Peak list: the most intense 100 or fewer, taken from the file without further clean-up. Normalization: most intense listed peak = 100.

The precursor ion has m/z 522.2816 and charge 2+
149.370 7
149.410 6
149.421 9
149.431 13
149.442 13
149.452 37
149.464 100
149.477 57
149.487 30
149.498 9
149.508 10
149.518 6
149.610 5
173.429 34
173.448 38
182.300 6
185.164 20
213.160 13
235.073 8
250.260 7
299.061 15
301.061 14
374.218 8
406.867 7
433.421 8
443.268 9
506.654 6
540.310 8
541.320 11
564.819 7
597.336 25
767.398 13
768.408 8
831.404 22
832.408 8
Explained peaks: 540.310 -> y5 | 597.336 -> y6 | 831.404 -> y8 | 213.160 -> b2 | 185.164 -> a2 | 832.408 -> y8 isotope
Suggested sequence: VISM[Oxidation]GPPQAK
Reliability: 0.85
Modifications: oxidation on M4
Formula: C45H78N12O14S
Monoisotopic mass: 1042.5481 Da
Measured neutral mass: 1042.549 Da

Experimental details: Taxonomy: Clostridioides difficile 630. Conditions of this sample: strain: 630; material: cell lysate; extract: RNA-bait pull-down eluate (streptavidin beads). Digestion was done with trypsin. Setup: Orbitrap Fusion, HCD.